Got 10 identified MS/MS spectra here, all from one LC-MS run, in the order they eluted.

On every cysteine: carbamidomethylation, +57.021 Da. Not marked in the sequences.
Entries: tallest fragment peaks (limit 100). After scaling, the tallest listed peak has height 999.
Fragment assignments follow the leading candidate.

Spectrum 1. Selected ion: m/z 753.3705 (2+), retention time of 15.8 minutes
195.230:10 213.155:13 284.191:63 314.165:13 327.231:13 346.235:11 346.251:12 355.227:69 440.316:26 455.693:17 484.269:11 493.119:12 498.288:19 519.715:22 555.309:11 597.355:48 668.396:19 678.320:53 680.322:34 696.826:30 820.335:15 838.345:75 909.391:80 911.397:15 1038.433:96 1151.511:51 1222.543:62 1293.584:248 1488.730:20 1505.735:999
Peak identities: precursor = 1505.74 | y12 = 1293.58 | y9 = 1038.43 | y8 = 909.39 | y7 = 838.35 | b4 = 355.23 | b3 = 284.19 | y11 = 1222.54 | y6 = 678.32 | y10 = 1151.51 | b6 = 597.36 | b13(2+) = 680.32 | y13(2+) = 696.83 | y9(2+) = 519.72 | b7 = 668.40 | y7-H2O = 820.34 | b2 = 213.16 | y3 = 346.25
Match: LVAALEACGCDKAK
Conf.: near certain
Runners-up: none
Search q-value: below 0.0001
Residues whose order the peaks leave open: G9-D11, K12-A13

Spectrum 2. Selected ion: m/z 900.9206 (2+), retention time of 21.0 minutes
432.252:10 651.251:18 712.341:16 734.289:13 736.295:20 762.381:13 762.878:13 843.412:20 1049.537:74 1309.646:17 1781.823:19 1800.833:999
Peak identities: precursor = 1800.83 | y10 = 1049.54 | y16(2+) = 843.41 | b6 = 651.25 | y14(2+) = 712.34 | b7-H2O = 734.29 | y3 = 432.25
Match: DYVDGTTPSGAAAYEKR
Conf.: very likely
Runners-up: none
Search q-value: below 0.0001
Residues whose order the peaks leave open: Y2-V3, D4-T6, P8-Y14, E15-R17

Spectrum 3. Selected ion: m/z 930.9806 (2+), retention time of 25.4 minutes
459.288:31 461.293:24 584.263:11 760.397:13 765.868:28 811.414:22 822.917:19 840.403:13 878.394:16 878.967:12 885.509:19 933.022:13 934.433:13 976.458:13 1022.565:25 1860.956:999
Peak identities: precursor = 1860.96 | y5 = 459.29 | b14(2+) = 765.87 | y10 = 1022.57 | y9 = 885.51 | b8 = 976.46 | y14(2+) = 760.40
Match: VIEQMTHHPLTDAGIAK
Conf.: very likely
Runners-up: none
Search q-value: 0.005
Residues whose order the peaks leave open: V1-E3, Q4-H7, P9-D12, A13-G14, I15-K17

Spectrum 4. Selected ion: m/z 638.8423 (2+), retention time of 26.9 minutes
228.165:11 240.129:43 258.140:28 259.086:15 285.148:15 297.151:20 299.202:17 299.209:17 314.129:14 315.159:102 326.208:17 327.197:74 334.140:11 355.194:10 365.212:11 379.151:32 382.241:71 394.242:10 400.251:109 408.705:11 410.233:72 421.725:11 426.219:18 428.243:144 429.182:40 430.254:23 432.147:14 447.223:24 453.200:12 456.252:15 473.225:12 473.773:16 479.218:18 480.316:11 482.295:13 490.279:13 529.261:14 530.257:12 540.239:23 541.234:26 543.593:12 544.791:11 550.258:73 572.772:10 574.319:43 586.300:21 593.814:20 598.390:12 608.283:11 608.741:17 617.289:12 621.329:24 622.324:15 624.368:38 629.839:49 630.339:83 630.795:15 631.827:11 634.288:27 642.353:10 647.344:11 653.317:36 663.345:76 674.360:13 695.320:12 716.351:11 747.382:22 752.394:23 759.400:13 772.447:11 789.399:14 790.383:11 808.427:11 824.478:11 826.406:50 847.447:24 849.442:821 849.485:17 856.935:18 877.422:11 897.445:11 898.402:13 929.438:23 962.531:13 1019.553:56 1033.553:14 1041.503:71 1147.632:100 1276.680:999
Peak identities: precursor = 1276.68 | y7 = 849.44 | b4 = 428.24 | a4 = 400.25 | b3 = 315.16 | y10 = 1147.63 | precursor-NH3(2+) = 630.34 | b4-H2O = 410.23 | y9 = 1019.55 | precursor-H2O(2+) = 629.84 | b2-H2O = 240.13 | y10(2+) = 574.32 | b6 = 624.37 | y5 = 653.32 | b2 = 258.14 | y4 = 540.24 | y6 = 752.39 | b3-H2O = 297.15 | y8 = 962.53 | y3 = 453.20 | b8 = 824.48
Match: EKGIPVISYDR
Conf.: near certain
Runners-up: none
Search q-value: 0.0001
Residues whose order the peaks leave open: Y9-R11

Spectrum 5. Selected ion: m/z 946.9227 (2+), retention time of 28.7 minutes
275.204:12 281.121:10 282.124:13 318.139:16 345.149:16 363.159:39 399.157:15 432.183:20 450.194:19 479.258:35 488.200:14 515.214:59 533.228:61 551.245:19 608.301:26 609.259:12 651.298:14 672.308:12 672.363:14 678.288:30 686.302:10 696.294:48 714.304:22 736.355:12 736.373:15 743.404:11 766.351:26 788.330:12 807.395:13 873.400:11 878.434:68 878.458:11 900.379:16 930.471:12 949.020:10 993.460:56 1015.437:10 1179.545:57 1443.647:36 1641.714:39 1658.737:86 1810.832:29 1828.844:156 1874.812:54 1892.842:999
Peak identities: precursor = 1892.84 | y14 = 1658.74 | y8 = 878.43 | b5-H2O = 533.23 | y10 = 1179.55 | y9 = 993.46 | b6-H2O = 696.29 | y14-NH3 = 1641.71 | b3 = 363.16 | y12 = 1443.65 | y4 = 479.26 | y5 = 608.30 | b6 = 714.30 | b4-H2O = 432.18 | b4 = 450.19 | b5 = 551.25 | b3-H2O = 345.15 | b7 = 900.38 | y6 = 736.37 | y6-CH4SO = 672.36 | y7 = 807.40 | y2 = 275.20 | y7-CH4SO = 743.40
Match: SFQSTYWDAAQEGM[+15.9949]KK
Conf.: near certain
Runners-up: none
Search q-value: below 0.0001
Residues whose order the peaks leave open: S1-F2, G13-M14

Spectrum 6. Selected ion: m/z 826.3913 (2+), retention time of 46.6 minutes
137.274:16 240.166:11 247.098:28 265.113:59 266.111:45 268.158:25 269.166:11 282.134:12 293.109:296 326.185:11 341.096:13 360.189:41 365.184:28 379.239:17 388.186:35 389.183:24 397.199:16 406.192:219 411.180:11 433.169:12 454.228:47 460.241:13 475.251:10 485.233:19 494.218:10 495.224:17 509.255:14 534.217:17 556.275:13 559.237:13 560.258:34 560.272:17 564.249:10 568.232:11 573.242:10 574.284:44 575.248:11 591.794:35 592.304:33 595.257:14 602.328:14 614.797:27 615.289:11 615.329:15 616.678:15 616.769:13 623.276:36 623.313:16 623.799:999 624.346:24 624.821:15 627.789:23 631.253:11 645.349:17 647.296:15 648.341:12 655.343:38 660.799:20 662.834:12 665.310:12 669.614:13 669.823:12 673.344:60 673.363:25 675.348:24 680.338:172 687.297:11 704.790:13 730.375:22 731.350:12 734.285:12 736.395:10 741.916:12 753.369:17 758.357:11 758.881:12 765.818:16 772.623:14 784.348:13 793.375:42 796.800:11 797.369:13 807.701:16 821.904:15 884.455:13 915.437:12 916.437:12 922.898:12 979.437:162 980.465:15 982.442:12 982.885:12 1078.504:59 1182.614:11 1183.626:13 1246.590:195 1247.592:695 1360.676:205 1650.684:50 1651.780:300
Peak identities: y12(2+) = 623.80 | precursor = 1651.78 | b2 = 293.11 | b3 = 406.19 | y12 = 1246.59 | y13(2+) = 680.34 | y9 = 979.44 | y10 = 1078.50 | a2 = 265.11 | int(PAVGE) = 454.23 | b5 = 574.28 | y7 = 793.38 | b6-H2O = 655.34 | y5 = 623.28 | b3-H2O = 388.19 | y3 = 365.18 | y12-H2O(2+) = 614.80 | b6 = 673.36 | b7 = 730.38 | b4-H2O = 485.23 | y14-NH3(2+) = 753.37 | b5-H2O = 556.28 | y13-CH4SO(2+) = 648.34 | b9 = 916.44 | y9-CH4SO = 915.44 | y12-NH3(2+) = 615.29
Match: EYIPAVGEGIEEAM[+15.9949]K
Conf.: near certain
Runners-up: none
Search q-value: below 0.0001
Residues whose order the peaks leave open: E1-Y2, P4-A5, A13-K15

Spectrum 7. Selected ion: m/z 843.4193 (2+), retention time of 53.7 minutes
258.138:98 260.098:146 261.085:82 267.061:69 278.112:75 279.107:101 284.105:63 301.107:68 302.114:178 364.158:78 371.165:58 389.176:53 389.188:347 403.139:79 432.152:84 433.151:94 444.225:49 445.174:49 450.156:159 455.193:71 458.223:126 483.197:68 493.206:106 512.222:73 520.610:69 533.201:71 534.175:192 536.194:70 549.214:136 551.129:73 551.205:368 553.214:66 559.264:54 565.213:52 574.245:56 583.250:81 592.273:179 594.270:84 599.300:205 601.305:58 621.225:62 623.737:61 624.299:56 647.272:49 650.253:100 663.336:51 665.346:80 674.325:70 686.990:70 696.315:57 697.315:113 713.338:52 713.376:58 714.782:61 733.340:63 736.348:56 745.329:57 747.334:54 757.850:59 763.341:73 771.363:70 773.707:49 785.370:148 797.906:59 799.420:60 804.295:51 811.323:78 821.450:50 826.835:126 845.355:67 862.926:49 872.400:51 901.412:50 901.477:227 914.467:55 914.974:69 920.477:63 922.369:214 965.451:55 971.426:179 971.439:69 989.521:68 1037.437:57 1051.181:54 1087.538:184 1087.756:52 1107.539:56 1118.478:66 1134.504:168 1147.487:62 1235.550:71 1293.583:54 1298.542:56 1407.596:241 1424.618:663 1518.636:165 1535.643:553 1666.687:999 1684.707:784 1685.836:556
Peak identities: precursor = 1685.84 | y8 = 901.48 | b6 = 599.30 | y10 = 1087.54 | y5 = 592.27 | b8 = 785.37 | y4 = 493.21 | y3 = 364.16 | b7-H2O = 696.32
Match: EVADAIDAPLVVEGCK
Conf.: very likely
Runners-up: none
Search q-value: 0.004
Residues whose order the peaks leave open: E1-I6, D7-A8, P9-V11, G14-K16

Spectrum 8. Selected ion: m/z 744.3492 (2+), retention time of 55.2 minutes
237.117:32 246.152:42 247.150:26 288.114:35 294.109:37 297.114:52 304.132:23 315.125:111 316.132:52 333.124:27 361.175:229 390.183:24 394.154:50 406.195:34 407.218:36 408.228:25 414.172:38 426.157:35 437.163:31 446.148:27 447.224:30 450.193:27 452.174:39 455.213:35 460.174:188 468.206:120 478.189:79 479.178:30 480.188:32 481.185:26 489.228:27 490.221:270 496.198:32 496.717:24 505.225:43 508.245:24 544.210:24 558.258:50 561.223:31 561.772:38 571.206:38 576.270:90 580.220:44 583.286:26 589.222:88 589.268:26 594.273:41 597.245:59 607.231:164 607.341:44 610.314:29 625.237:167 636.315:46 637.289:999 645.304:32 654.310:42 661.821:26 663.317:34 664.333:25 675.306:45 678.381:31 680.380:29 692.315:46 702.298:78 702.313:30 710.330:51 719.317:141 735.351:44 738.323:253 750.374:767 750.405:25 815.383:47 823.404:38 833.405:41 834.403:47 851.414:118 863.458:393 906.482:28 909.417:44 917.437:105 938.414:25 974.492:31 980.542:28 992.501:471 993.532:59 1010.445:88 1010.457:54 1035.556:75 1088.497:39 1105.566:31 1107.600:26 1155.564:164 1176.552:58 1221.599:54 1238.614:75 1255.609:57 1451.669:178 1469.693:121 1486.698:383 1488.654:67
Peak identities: y5 = 637.29 | y6 = 750.37 | y8 = 992.50 | y7 = 863.46 | y4 = 490.22 | b7 = 738.32 | y3 = 361.18 | b6 = 625.24 | b6-H2O = 607.23 | y9 = 1155.56 | a5 = 468.21 | b8 = 851.41 | b4-H2O = 315.13 | b5-H2O = 478.19 | y10-H2O = 1238.61 | a6 = 597.25 | a7 = 710.33 | int(TYE) = 394.15 | precursor-H2O(2+) = 735.35 | int(IFED) = 505.23 | y2 = 246.15 | b8-H2O = 833.41 | y11-H2O(2+) = 663.32 | int(YEL) = 406.20 | b5 = 496.20 | y8-H2O = 974.49 | int(STYE) = 481.19
Match: GSSTYELIFEDAR
Conf.: near certain
Runners-up: none
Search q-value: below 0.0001
Residues whose order the peaks leave open: G1-T4, A12-R13

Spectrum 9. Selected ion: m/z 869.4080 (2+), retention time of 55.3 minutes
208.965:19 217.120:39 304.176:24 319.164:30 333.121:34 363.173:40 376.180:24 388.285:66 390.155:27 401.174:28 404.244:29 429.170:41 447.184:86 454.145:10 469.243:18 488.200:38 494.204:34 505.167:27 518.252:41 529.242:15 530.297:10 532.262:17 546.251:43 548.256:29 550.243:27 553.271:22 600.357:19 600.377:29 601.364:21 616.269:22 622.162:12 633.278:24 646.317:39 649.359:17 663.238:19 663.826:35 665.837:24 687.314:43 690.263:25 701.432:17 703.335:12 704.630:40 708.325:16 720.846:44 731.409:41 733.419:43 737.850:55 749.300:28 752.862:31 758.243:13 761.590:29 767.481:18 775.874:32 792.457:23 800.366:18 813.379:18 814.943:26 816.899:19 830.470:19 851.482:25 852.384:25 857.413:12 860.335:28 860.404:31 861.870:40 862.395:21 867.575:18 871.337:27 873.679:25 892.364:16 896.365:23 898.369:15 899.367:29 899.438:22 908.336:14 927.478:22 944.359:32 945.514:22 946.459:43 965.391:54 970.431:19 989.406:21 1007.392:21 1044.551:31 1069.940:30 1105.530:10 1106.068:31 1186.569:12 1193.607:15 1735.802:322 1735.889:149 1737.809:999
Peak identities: precursor = 1737.81 | b4 = 447.18 | y3 = 388.29 | b5 = 546.25 | b4-H2O = 429.17 | y6 = 731.41 | y11(2+) = 646.32 | precursor-H2O(2+) = 860.40 | y5 = 600.38 | b6 = 633.28 | b6-NH3 = 616.27 | y8 = 945.51 | y9(2+) = 553.27 | y8-H2O = 927.48 | b9-H2O = 989.41 | b9 = 1007.39 | y7 = 830.47 | b8 = 908.34 | y9 = 1105.53
Match: [-17.0265]-QTSFVSCDVMPDIKK
Conf.: very likely
Runners-up: none
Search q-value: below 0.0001
Residues whose order the peaks leave open: Q1-F4, P11-D12, I13-K15

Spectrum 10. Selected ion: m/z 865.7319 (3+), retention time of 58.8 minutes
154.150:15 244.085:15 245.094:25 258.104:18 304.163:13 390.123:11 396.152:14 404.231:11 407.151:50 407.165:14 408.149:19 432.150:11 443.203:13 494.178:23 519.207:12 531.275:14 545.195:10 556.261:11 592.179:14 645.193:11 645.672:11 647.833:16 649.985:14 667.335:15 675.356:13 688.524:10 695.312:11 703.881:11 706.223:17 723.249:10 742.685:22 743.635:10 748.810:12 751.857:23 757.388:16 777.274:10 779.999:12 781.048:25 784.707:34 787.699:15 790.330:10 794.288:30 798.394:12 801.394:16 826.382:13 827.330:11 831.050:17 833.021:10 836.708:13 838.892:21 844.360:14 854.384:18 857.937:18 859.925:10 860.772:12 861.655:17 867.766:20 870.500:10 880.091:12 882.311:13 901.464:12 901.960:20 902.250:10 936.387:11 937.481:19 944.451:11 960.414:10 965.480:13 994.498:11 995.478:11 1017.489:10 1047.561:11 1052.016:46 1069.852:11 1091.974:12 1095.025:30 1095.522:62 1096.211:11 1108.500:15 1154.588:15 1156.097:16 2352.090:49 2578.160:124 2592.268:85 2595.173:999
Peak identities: precursor = 2595.17 | y21(2+) iso1 = 1095.52 | b3 = 407.15 | y22 = 2352.09 | b7 = 794.29 | y21(2+) = 1095.03 | b4 = 494.18 | y14(2+) = 751.86 | y17(2+) iso1 = 901.96 | y16(2+) = 857.94 | b6-NH3 = 706.22 | y15(2+) = 801.39 | y5-CH4SO = 531.28 | y17(2+) = 901.46 | y13(2+) = 695.31 | b3-NH3 = 390.12 | y19(2+) = 994.50 | b7-NH3 = 777.27 | b6 = 723.25
Match: NEYSNDASLVLTDAVHVGDTM[+15.9949]EAK
Conf.: very likely
Runners-up: none
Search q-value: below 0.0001
Residues whose order the peaks leave open: N1-E2, T12-K24

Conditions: The proteins had been digested by trypsin.